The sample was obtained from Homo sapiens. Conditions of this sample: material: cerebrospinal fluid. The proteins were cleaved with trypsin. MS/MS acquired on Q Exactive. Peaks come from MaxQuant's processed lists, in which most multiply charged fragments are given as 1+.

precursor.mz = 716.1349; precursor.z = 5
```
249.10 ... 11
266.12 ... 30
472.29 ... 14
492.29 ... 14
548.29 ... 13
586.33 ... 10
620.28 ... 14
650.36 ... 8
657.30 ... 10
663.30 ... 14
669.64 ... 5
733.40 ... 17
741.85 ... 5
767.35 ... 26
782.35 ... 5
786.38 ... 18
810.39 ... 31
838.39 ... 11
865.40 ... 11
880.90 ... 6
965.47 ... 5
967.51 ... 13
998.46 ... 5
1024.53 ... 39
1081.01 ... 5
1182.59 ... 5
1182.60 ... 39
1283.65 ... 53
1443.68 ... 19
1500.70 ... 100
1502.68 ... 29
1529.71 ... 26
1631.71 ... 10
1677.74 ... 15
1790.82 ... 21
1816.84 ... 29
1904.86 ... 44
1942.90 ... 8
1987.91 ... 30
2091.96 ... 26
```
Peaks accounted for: 1500.70 = y14 | 1283.65 = y12 | 1904.86 = b17 | 1024.53 = y9 | 1182.60 = y11 | 1987.91 = b18-H2O | 1790.82 = b16 | 1443.68 = y13 | 786.38 = y15++ | 733.40 = y6 | 472.29 = y4 | 548.29 = y10++ | 967.51 = y8 | 586.33 = y5 | 741.85 = y14-H2O++
What it could be:
  GLTEGLH(cam)GFHVHEFGDNTAGC(cam)TSAGPHFNPLSR - 5%
  GLTEGLHGFH(cam)VHEFGDNTAGC(cam)TSAGPHFNPLSR - 5%
  GLTEGLHGFHVH(cam)EFGDNTAGC(cam)TSAGPHFNPLSR - 5%
  (cam)-GLTEGLHGFHVHEFGDNTAGC(cam)TSAGPHFNPLSR - 5%
The fragments leave the site open.